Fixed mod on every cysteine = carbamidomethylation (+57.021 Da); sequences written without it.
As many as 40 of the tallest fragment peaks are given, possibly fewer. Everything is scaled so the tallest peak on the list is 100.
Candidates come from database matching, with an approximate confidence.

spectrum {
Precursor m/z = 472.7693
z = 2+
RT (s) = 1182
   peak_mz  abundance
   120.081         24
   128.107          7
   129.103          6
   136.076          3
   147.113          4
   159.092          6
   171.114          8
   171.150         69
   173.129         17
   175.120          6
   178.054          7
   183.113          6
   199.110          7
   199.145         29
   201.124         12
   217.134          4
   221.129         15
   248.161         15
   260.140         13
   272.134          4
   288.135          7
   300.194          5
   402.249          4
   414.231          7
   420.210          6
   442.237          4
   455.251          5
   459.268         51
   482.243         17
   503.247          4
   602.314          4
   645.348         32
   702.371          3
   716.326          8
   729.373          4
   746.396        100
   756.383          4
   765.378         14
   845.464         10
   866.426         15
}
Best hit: VVTWGLNR
Confidence: 99%
Not ruled out: none in contention
Modifications: none
Chemical formula: C43H69N13O11
Precursor mass error: +0.1 ppm
Bond coverage: 6 of 7
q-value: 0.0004
Protein match: L-amino-acid oxidase (IL4I1, Q96RQ9)
Taxon: Homo sapiens
Observed mass: 943.524 Da
Stretches of unproven order: L6-N7
Fragment annotation: 746.396 [y6]; 171.150 [a2]; 459.268 [y4]; 645.348 [y5]; 199.145 [b2]; 173.129 [VT-CO internal]; 260.140 [TW-CO internal]; 201.124 [VT internal]; 845.464 [y7]; 171.114 [GL internal]; 414.231 [y7-H2O++]; 288.135 [TW internal]; 175.120 [y1]; 159.092 [imm(W)]; 183.113 [VT-H2O internal]; 300.194 [b3]; 402.249 [y3]; 272.134 [y2-NH3]; 729.373 [y6-NH3]

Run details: Derived from Homo sapiens. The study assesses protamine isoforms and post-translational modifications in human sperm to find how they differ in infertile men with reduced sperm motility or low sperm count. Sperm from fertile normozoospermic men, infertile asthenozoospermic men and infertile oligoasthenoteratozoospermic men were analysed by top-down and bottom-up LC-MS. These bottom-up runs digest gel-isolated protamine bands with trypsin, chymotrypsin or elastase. Recorded for this sample: material: sperm; extract: acid-extracted protamines, gel bands of protamine 1 and 2. The sample was digested using trypsin. The mass spectrometer was Orbitrap Fusion Lumos.